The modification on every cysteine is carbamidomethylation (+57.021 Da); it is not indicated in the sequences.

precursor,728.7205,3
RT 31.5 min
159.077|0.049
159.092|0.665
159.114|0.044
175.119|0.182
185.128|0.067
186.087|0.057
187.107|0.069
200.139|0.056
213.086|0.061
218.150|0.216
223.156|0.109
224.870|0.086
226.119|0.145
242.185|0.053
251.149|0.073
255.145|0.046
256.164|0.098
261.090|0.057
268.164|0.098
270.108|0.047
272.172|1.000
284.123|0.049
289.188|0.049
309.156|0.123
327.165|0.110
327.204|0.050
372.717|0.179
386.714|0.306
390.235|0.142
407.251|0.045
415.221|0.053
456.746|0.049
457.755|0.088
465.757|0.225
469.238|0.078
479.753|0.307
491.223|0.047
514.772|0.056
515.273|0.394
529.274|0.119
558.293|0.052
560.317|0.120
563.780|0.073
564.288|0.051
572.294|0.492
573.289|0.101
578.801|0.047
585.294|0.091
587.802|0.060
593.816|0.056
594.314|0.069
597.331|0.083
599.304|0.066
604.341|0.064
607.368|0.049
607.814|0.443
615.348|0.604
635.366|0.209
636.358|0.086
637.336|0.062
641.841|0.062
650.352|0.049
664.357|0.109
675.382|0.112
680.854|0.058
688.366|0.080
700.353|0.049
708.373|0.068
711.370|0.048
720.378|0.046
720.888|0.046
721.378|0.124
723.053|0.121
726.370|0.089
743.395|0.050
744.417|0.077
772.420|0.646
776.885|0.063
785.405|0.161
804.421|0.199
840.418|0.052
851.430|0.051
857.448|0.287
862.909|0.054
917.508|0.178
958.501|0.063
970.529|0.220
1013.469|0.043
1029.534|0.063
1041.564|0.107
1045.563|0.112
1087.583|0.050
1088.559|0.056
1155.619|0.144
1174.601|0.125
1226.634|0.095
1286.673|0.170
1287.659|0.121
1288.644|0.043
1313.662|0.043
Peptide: HIRVEHWANALNQPQTAAK
Reliability: 0.99
Alternative assignments: none
PTMs: none; Bond coverage: 14 of 18; Neutral mass: 2183.140 Da; Stretches of unproven order: H1-I2, V4-E5, P14-Q15, A18-K19
Interpreted peaks:
159.092,imm(W)
185.128,internal AL
186.087,internal AN
187.107,y4-NH3^2
200.139,y2-H2O
218.150,y2
223.156,a2
226.119,internal QP
251.149,b2
289.188,y3
309.156,internal PQT-H2O
327.165,internal PQT
386.714,b6^2
390.235,y4
407.251,b3
469.238,internal PQTAA
479.753,b7^2
515.273,b8^2
563.780,b9-NH3^2
572.294,b9^2
597.331,y6-H2O
599.304,b10-NH3^2
607.368,a5
607.814,b10^2
615.348,y6
635.366,b5
664.357,b11^2
721.378,b12^2
723.053,prec-NH3^3
726.370,y7-NH3
743.395,y7
772.420,b6
776.885,b13-NH3^2
785.405,b13^2
840.418,y8-NH3
857.448,y8
958.501,b7
970.529,y9
1029.534,b8
1041.564,y10
1155.619,y11
1226.634,y12

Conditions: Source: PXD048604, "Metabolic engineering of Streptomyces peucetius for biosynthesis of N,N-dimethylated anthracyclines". In terms of species, the sample is from Streptomyces peucetius subsp. caesius. Protein cleavage by trypsin. Acquisition: HCD on Q Exactive HF.